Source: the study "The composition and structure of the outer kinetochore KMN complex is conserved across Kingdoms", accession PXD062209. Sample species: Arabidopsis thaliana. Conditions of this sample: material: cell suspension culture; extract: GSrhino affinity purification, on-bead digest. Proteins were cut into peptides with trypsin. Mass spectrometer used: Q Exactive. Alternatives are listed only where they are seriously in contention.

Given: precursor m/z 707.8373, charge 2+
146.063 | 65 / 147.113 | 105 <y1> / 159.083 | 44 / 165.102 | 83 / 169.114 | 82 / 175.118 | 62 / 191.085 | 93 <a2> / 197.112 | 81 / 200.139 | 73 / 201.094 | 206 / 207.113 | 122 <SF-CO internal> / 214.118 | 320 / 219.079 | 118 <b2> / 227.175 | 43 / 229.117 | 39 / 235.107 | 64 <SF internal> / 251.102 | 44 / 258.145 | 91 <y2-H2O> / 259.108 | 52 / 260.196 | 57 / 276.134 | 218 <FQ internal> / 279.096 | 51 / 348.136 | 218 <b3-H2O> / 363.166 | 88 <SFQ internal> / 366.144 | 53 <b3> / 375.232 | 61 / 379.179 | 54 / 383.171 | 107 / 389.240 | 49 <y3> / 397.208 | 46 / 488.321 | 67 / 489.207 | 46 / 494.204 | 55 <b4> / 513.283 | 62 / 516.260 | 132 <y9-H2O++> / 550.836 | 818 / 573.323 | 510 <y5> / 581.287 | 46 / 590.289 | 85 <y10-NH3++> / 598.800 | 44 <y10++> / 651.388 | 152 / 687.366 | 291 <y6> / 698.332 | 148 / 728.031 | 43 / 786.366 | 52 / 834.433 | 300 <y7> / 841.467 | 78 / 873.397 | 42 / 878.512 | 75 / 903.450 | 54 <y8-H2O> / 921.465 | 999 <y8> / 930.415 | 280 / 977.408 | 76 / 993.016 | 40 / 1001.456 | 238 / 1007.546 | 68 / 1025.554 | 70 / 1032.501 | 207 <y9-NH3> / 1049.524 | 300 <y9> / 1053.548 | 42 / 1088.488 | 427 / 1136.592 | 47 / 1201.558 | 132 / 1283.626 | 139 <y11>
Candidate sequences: {"MSFQSFNPSIEK": 0.99}
Molecular formula: C63H95N15O20S
Calculated monoisotopic mass: 1413.6599 Da
Precursor error: +0.1 ppm
Residues the ladder does not order: P8-S9, I10-E11